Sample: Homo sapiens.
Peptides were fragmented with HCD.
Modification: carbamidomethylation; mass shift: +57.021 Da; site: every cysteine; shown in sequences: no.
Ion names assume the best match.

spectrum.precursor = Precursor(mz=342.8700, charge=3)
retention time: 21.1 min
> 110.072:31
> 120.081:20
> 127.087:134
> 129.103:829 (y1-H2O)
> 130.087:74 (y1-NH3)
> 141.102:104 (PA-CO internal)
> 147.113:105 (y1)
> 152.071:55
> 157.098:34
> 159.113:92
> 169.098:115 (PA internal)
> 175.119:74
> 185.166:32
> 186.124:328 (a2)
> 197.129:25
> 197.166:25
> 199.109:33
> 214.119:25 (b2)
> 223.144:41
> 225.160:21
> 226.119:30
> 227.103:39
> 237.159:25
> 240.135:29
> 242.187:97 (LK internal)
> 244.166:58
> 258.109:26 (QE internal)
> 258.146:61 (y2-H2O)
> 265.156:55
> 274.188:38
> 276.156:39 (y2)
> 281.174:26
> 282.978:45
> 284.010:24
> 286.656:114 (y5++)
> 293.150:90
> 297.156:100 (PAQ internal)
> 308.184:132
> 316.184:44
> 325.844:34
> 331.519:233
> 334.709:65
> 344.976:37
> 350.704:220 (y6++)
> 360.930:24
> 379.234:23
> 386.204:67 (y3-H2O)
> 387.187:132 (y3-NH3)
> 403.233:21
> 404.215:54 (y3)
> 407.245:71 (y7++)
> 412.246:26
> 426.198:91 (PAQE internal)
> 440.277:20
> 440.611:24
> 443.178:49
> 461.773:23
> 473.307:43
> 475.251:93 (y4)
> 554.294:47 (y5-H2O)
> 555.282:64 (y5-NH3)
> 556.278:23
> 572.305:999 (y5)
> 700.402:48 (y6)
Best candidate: NVLKPAQEK
Estimated confidence: 0.99
Elemental formula: C45H79N13O14
Precursor mass error: +1.2 ppm
Matched intensity: 67%
Precursor neutral mass: 1025.588 Da
Residues whose order the peaks leave open: N1-V2